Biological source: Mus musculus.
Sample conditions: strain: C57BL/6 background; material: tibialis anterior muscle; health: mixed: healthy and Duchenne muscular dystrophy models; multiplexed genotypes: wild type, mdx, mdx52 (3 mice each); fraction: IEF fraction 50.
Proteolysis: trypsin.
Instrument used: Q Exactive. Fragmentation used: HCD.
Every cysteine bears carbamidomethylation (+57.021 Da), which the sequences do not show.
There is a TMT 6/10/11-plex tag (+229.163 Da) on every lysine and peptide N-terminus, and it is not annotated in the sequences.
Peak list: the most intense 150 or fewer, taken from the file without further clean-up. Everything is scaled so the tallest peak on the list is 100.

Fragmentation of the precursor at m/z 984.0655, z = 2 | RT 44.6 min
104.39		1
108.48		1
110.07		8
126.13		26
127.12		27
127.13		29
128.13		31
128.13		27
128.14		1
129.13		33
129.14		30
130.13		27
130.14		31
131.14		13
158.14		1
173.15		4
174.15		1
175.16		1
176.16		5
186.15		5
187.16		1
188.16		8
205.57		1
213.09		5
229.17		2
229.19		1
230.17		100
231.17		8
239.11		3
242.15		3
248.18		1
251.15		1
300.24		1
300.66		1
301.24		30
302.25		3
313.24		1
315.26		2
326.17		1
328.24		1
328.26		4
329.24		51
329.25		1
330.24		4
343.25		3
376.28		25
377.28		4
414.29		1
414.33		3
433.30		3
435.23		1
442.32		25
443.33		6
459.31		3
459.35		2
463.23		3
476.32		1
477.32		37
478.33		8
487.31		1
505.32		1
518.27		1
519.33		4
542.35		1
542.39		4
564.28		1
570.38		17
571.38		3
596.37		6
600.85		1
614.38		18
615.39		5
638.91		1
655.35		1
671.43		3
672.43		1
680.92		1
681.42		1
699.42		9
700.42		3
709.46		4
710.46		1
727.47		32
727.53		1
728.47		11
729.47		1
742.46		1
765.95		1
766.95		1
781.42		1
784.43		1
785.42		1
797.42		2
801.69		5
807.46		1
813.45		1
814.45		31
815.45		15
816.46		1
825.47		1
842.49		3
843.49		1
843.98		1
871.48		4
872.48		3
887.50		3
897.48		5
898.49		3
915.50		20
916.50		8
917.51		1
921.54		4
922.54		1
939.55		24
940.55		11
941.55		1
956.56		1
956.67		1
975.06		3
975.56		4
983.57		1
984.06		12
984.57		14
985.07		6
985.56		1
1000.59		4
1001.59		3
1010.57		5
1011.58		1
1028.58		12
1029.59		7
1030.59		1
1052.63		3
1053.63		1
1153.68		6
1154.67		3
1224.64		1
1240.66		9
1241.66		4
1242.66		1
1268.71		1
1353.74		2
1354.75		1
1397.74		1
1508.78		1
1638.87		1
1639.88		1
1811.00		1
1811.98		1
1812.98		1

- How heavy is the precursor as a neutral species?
  1966.116 Da, calculated as (m/z − 1.00728) × 2.

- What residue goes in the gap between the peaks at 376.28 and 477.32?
  Observed difference: 101.04. Matching residue: threonine (T). Residue mass: 101.05.

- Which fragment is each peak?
  376.28 [y1]; 477.32 [y2]; 614.38 [y3]; 727.47 [y4]; 842.49 [y5]; 939.55 [y6]; 1052.63 [y7]; 1153.68 [y8]; 1268.71 [y9]; 1397.74 [y10]; 1638.87 [y12]; 329.24 [b1]; 442.32 [b2]; 570.38 [b3]; 699.42 [b4]; 814.45 [b5]; 915.50 [b6]; 1028.58 [b7]; 1240.66 [b9]; 1353.74 [b10]; 459.31 [y2-H2O]; 596.37 [y3-H2O]; 709.46 [y4-H2O]; 825.47 [y5-NH3]; 921.54 [y6-H2O]; 1508.78 [y11-NH3]; 797.42 [b5-NH3]; 897.48 [b6-H2O]; 1010.57 [b7-H2O]; 301.24 [a1]; 414.33 [a2]; 542.39 [a3]; 671.43 [a4]; 887.50 [a6]; 1000.59 [a7]; 975.06 [precursor-H2O 2+]; 975.56 [precursor-NH3 2+]; 984.06 [precursor 2+]; 213.09 [int(PD)]; 239.11 [int(HT)]; 242.15 [int(LQ)]; 251.15 [int(LH)]; 326.17 [int(LPD)]; 463.23 [int(PDLH)]; 564.28 [int(PDLHT)]; 110.07 [imm H]; 230.17 [tag ion]; 126.13 [tag reporter]; 127.12 [tag reporter]; 127.13 [tag reporter]; 128.13 [tag reporter]; 128.13 [tag reporter]; 128.14 [tag reporter]; 129.13 [tag reporter]; 129.14 [tag reporter]; 130.13 [tag reporter]; 130.14 [tag reporter]; 131.14 [tag reporter]; 231.17 [tag ion M+1]; 302.25 [a1 M+1]; 330.24 [b1 M+1]; 377.28 [y1 M+1]; 443.33 [b2 M+1]; 478.33 [y2 M+1]; 571.38 [b3 M+1]; 615.39 [y3 M+1]; 672.43 [a4 M+1]; 700.42 [b4 M+1]; 710.46 [y4-H2O M+1]; 728.47 [y4 M+1]; 729.47 [y4 M+2]; 815.45 [b5 M+1]; 816.46 [b5 M+2]; 843.49 [y5 M+1]; 898.49 [b6-H2O M+1]; 916.50 [b6 M+1]; 917.51 [b6 M+2]; 922.54 [y6-H2O M+1]; 940.55 [y6 M+1]; 941.55 [y6 M+2]; 984.57 [precursor 2+ M+1]; 985.07 [precursor 2+ M+2]; 1001.59 [a7 M+1]; 1011.58 [b7-H2O M+1]; 1029.59 [b7 M+1]; 1030.59 [b7 M+2]; 1053.63 [y7 M+1]; 1154.67 [y8 M+1]; 1241.66 [b9 M+1]; 1242.66 [b9 M+2]; 1354.75 [b10 M+1]; 1639.88 [y12 M+1]

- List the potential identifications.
  VLQEDTLPDLHTK, 99%

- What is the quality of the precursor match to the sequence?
  Error +1.2 ppm vs. calculated m/z 984.0643.

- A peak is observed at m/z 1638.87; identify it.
  m/z 1638.87, ion y12, the last 12 residues (LQEDTLPDLHTK), charge 1+.

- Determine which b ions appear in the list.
  b1, b2, b3, b4, b5, b6, b7, b9 and b10.

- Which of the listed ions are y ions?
  y1, y2, y3, y4, y5, y6, y7, y8, y9, y10 and y12.